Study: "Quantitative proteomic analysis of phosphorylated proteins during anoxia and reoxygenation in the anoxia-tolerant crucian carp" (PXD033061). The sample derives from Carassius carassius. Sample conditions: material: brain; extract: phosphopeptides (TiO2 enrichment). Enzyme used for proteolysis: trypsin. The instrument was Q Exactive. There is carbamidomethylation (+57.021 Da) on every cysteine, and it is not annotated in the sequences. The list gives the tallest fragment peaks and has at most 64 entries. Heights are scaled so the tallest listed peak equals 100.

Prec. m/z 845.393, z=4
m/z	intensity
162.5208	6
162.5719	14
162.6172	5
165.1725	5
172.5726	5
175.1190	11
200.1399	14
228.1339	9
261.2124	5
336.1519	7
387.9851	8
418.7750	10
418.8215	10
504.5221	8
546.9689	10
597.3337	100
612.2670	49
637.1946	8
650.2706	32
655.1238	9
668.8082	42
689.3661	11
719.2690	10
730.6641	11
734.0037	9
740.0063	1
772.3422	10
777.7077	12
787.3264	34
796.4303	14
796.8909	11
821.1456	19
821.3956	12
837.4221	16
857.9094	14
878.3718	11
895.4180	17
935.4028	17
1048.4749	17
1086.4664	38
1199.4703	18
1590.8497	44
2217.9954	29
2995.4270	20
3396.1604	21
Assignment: REEAEGDLGEHLIESPGSSSHLLGNS[Phospho]PPLDR, probability 0.90
Share of listed intensity explained: 51%
Bonds covered: 10 of 30
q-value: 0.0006
Order taken from the database: R1-D7, L8-E10, I13-H21, N25-S26, P27-D30
What each peak is:
mz,ion
175.1190,y1
597.3337,y5
612.2670,b11^2+
668.8082,b12^2+
740.0063,b21^3+
777.7077,b22^3+
787.3264,b7
837.4221,y8-98
878.3718,y7
935.4028,y8
1048.4749,y9
1086.4664,b10
2217.9954,b21
2995.4270,y29-98